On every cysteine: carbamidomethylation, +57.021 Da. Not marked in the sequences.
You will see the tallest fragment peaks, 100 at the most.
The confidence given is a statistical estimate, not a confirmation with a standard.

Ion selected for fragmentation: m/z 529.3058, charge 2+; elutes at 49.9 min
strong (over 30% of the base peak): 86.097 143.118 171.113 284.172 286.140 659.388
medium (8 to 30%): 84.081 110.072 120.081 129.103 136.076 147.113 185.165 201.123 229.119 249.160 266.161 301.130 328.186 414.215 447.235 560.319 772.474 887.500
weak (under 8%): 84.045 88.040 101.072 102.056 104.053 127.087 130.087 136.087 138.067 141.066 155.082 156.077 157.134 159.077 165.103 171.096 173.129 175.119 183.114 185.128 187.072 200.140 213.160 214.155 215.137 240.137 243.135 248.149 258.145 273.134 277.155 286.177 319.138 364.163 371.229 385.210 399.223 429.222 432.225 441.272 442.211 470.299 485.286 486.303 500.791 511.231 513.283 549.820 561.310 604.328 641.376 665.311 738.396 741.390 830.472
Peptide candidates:
* GLDIVIYHK: very strong, 99%
Elemental formula: C50H80N12O13
Calculated monoisotopic mass: 1056.5968 Da
Precursor error: +0.3 ppm
Intensity explained: 86%
From protein: TCTP domain-containing protein (DPMN_139283, A0A9D4G983)
Residues: 69-77
Protein's organism: Dreissena polymorpha
Peak assignments: 84.081: K-NH3 immonium, 86.097: L/I immonium, 88.040: D immonium, 110.072: H immonium, 129.103: y1-H2O, 130.087: y1-NH3, 136.076: Y immonium, 143.118: a2, 147.113: y1, 171.113: b2, 185.165: int(IV-CO), 201.123: int(LD-CO), 213.160: int(IV), 229.119: int(LD), 249.160: int(IY-CO), 258.145: a3, 266.161: y2-H2O, 273.134: int(YH-CO), 277.155: int(IY), 284.172: y2, 286.140: b3, 301.130: int(YH), 328.186: int(DIV), 371.229: a4, 399.223: b4, 414.215: int(IYH), 429.222: y3-H2O, 441.272: int(LDIV), 447.235: y3, 500.791: y8++, 513.283: int(VIYH), 560.319: y4, 659.388: y5, 772.474: y6, 887.500: y7

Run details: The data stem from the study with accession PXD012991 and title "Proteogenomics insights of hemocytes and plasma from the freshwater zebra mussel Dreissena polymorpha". Organism of origin: Dreissena polymorpha. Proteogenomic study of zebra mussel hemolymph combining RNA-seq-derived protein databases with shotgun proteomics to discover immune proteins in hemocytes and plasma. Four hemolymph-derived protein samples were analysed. Proteins were cut into peptides with trypsin. The mass spectrometer was Q Exactive.